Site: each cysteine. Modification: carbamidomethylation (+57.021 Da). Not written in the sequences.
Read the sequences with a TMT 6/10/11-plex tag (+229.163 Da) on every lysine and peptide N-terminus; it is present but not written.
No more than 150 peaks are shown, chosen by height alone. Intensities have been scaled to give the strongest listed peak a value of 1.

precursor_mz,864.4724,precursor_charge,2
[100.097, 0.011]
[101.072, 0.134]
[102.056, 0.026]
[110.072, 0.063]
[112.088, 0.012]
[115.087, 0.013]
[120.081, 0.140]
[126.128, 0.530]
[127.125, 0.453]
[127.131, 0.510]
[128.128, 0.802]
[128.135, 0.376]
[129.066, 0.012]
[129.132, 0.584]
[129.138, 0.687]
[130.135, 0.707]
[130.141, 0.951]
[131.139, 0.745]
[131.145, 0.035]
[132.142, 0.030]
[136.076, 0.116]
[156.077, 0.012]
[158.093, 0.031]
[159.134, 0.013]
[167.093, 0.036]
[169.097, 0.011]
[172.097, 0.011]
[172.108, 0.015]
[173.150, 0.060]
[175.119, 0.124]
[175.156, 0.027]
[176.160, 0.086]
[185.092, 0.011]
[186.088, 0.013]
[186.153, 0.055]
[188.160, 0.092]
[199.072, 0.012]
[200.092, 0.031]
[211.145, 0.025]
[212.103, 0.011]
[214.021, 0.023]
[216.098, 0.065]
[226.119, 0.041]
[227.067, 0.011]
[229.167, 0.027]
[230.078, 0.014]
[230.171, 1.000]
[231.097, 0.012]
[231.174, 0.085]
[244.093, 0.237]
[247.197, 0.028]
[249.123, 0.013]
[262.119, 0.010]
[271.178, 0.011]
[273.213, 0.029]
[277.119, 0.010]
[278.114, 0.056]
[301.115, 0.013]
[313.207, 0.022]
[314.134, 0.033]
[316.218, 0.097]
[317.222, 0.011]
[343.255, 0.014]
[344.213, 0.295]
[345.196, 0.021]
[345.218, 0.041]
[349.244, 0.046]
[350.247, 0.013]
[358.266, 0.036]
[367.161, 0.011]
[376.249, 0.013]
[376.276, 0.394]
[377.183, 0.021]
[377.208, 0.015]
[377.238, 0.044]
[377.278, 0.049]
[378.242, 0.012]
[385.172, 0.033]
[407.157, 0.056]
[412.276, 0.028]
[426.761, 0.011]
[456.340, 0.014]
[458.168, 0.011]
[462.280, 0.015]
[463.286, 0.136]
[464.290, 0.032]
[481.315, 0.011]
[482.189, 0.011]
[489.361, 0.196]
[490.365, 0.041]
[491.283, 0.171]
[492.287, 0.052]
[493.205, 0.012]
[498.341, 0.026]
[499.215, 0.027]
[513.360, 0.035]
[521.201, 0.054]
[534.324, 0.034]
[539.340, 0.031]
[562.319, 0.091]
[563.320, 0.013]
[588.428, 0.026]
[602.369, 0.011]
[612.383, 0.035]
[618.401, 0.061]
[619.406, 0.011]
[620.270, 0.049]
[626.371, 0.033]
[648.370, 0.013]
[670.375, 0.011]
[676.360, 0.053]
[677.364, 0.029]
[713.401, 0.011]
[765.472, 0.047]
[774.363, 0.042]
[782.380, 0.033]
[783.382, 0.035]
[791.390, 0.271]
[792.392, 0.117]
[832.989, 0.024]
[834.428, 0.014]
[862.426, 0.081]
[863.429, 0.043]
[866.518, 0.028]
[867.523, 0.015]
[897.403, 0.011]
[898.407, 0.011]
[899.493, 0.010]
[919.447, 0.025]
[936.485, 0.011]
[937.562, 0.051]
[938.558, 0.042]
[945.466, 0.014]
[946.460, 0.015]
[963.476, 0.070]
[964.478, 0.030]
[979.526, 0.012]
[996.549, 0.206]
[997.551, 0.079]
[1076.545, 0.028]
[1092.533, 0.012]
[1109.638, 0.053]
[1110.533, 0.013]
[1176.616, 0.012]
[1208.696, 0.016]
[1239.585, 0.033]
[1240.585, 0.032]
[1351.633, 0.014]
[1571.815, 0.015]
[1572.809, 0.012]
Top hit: NFANDATFEIK, 0.99
Chemical formula: C73[13C]8H124N16[15N]2O23
Mass error: +0.4 ppm
Bond coverage: 10 of 10
Organism: Mus musculus
Order not shown by the fragments: none
Fragment ions:
y1 376.276
y2 489.361
y3 618.401
y4 765.472
y5 866.518
y6 937.562
b1 344.213
b2 491.283
b3 562.319
b4 676.360
b5 791.390
b6 862.426
b7 963.476
b8 1110.533
b9 1239.585
y1-18 358.266
b5-17 774.363
b7-18 945.466
b8-18 1092.533
a1 316.218
a2 463.286
a3 534.324
a4 648.370
a6 834.428
internal AND 301.115
imm. E 102.056
imm. F 120.081
cleaved tag 230.171
reporter 126.128
reporter 127.125
reporter 127.131
reporter 128.128
reporter 128.135
reporter 129.132
reporter 129.138
reporter 130.135
reporter 130.141
reporter 131.139
reporter 131.145
reporter 13C 132.142
cleaved tag 13C 231.174
a1 13C 317.222
b1 13C 345.218
a2 13C 464.290
y2 13C 490.365
b2 13C 492.287
b3 13C 563.320
y3 13C 619.406
b4 13C 677.364
b5 13C 792.392
b6 13C 863.429
y5 13C 867.523
y6 13C 938.558
b7 13C 964.478
b9 13C 1240.585

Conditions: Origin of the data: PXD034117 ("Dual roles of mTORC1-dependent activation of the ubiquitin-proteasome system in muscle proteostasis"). The analysed material came from Mus musculus. Sample conditions: material: skeletal muscle. Enzyme: trypsin. Measured on Q Exactive HF.